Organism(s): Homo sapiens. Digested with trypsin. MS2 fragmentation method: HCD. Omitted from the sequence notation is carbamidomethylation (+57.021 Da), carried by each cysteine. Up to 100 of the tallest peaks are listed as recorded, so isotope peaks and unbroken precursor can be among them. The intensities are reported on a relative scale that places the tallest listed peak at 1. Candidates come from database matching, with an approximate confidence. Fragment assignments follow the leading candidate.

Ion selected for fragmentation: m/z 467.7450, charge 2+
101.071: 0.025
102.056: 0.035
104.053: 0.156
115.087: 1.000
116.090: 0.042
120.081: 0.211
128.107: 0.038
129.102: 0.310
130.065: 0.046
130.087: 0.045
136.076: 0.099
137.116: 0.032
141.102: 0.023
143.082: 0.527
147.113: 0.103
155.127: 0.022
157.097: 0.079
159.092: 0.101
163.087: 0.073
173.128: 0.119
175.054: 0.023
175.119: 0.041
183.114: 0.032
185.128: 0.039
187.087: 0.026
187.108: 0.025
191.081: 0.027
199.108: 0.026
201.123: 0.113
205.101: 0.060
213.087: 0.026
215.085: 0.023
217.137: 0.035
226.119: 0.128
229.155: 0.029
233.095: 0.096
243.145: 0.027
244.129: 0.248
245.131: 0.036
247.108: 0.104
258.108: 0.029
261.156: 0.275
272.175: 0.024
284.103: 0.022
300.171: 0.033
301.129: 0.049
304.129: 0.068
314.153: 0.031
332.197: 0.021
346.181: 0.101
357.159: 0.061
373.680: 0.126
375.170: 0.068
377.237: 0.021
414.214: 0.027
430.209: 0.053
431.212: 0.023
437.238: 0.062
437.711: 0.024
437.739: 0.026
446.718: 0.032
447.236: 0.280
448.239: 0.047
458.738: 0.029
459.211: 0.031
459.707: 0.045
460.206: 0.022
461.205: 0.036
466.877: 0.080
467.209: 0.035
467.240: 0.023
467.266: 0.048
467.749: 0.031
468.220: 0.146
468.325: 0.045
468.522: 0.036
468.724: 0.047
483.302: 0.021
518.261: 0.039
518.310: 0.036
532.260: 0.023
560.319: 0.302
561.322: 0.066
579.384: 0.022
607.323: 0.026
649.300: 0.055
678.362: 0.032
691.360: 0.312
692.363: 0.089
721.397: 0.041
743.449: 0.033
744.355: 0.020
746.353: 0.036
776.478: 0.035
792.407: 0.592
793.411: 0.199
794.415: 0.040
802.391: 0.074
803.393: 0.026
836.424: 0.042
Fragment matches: 115.087 a1, 792.407 y6, 143.082 b1, 691.360 y5, 129.102 y1-H2O, 560.319 y4, 447.236 y3, 261.156 y2, 244.129 b2, 793.411 y6 M+1, 104.053 imm. M, 226.119 b2-H2O, 147.113 y1, 159.092 imm. W, 346.181 y5²⁺, 233.095 int(TM), 692.363 y5 M+1, 375.170 b3, 561.322 y4 M+1, 357.159 b3-H2O, 205.101 int(TM-CO), 430.209 y3-NH3, 301.129 int(WN), 448.239 y3 M+1, 130.087 y1-NH3, 116.090 a1 M+1, 794.415 y6 M+2, 245.131 int(ML), 217.137 int(ML-CO), 300.171 int(LW), 458.738 prec-H2O²⁺, 414.214 int(LWN), 243.145 y2-H2O, 272.175 int(LW-CO), 431.212 int(MLW), 215.085 int(TM-H2O), 532.260 int(TMLW)
Call: (+43.01)-VTMLWNK (very high)
Formula: C42H67N11O11S; Error: +1.3 ppm; Share of listed intensity explained: 66%; From protein: Eukaryotic translation initiation factor 2A (EIF2A, Q9BY44); Species: Homo sapiens; Observed mass: 933.475 Da